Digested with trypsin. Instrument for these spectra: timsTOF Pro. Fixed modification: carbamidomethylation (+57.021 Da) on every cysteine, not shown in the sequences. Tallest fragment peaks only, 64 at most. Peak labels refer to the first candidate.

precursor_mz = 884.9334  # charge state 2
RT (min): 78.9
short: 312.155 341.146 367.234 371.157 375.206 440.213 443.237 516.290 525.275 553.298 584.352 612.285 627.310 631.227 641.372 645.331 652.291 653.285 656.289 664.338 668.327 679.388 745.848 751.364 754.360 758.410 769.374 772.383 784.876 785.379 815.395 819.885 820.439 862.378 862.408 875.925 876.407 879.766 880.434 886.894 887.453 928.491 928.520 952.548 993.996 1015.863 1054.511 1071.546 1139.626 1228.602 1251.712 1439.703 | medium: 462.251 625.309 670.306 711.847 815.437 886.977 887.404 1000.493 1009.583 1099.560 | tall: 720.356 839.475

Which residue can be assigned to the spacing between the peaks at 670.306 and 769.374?
That is a gap of 99.068, so it matches valine (V) (residue mass 99.068).

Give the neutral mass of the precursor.
The calculation (m/z − 1.00728) × 2 returns 1767.852 Da.

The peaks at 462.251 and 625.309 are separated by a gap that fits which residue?
The residue mass of tyrosine (Y) is 163.063, which matches the gap of 163.058.

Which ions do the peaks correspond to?
462.25 = y4+, 625.31 = y5+ +Y, 772.38 = y6+ +F, 887.40 = y7+ +D, 1000.49 = y8+ +L, 1099.56 = y9+ +V, 1228.60 = y10+ +E, 1439.70 = y12+ +PN, 720.36 = y12++, 784.88 = y13++ +E, 670.31 = b6+, 769.37 = b7+ +V, 711.85 = y12-NH3++, 819.89 = y14-NH3++, 312.16 = b3-H2O+, 652.29 = b6-H2O+, 653.29 = b6-NH3+, 751.36 = b7-H2O+, 875.93 = precursor-H2O++, 341.15 = internal EPN, 440.21 = internal PNEV, 553.30 = internal PNEVL, 668.33 = internal PNEVLD, 785.38 = y13++ isotope

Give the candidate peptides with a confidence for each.
1. ISEPNEVLDFYGVMR, probability 0.99

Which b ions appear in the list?
b6 and b7.

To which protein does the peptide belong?
Afadin (XAT740_LOCUS25604, A0A814Z357, Adineta ricciae), residues 30 to 44 (other genes whose proteins hold it: 8).